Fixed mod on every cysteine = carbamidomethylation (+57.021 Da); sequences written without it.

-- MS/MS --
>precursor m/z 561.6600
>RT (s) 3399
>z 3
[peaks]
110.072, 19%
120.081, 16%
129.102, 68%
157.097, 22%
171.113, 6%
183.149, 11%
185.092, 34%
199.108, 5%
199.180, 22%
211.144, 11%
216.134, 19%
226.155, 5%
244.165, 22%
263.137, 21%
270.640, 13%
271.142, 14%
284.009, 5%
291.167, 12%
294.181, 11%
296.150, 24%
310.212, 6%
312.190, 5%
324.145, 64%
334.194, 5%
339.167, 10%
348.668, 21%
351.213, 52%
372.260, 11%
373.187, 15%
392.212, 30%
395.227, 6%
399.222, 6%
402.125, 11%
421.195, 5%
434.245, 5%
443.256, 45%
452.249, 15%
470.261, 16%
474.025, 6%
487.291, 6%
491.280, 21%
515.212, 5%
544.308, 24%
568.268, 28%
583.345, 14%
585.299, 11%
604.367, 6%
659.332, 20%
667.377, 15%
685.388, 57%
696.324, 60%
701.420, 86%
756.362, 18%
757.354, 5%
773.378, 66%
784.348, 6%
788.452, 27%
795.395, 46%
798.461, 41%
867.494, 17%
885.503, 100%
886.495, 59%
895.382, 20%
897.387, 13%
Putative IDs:
1) SKPTLSALPSPLVTSGK (confidence 99%)
Formula: C75H131N19O24
Calculated mass: 1681.9614 Da
Precursor mass error: -1.9 ppm
Matched intensity: 45%
Stretches of unproven order: S1-K2, T4-A7, S15-K17
Identified fragments:
mz,ion
129.102,y1-H2O
157.097,b3(2+)
199.108,b2-NH3
216.134,b2
291.167,y3
294.181,int. PTL-H2O
310.212,int. PLV
312.190,int. PTL
334.194,b7-H2O(2+)
351.213,y7(2+)
392.212,y4
395.227,int. LPSP
399.222,int. PTLS
443.256,y9(2+)
470.261,int. PTLSA
491.280,y5
583.345,int. PTLSAL
604.367,y6
667.377,b7-H2O
685.388,b7
701.420,y7
788.452,y8
867.494,y9-H2O
885.503,y9

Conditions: The sample originates from Homo sapiens. Peptides were fragmented with HCD.